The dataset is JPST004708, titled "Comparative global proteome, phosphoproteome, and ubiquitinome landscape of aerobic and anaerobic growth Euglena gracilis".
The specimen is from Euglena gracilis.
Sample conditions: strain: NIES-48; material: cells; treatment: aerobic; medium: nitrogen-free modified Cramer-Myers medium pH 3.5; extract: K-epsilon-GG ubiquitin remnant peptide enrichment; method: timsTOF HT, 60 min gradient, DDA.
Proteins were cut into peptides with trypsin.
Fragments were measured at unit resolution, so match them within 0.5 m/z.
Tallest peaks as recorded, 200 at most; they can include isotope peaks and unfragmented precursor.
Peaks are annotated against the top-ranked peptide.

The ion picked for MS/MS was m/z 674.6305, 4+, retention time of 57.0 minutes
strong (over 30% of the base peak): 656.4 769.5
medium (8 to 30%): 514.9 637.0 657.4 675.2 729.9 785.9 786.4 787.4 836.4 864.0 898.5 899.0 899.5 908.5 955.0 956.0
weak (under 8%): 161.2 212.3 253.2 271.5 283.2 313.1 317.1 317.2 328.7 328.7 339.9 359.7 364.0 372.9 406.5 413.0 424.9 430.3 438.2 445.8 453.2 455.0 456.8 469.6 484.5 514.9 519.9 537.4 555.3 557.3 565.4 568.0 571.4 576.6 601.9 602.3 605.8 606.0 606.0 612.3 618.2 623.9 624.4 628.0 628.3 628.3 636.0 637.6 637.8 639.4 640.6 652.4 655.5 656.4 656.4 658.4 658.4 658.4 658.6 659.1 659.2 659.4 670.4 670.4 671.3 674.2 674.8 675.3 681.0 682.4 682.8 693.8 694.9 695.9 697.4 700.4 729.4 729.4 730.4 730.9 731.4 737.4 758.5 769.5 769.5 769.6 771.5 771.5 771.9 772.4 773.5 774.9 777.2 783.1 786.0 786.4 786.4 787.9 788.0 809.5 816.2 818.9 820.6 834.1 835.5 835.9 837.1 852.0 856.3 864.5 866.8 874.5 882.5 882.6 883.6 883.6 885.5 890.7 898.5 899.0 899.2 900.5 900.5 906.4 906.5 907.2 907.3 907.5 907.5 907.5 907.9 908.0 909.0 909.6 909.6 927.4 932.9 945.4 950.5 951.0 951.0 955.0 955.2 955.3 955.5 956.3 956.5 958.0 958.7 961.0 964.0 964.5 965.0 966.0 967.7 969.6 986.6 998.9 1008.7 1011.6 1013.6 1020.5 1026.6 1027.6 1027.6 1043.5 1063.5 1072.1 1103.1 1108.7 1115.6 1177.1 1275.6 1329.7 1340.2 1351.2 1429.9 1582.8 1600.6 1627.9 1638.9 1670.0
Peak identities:
317.2 → y(3) +LGK
430.3 → y(4) +L
656.4 → y(6) +PE
769.5 → y(7) +L
882.6 → y(8) +I
969.6 → y(9) +S
1026.6 → y(10) +G
729.9 → b(13)^2
786.4 → b(14)^2 +I
864.0 → b(16)^2 +VG
908.5 → b(8)-H2O
898.5 → b(17)-H2O^2 or a(8)
883.6 → y(8) M+1
Candidate: VSEVFHARLSM(+15.99)LAIVGSILPELLGK
Assignment confidence: 0.80
Other candidates: VSEVFH(+15.99)ARLSMLAIVGSILPELLGK (prob. 0.20)
These differ only in where the modification sits.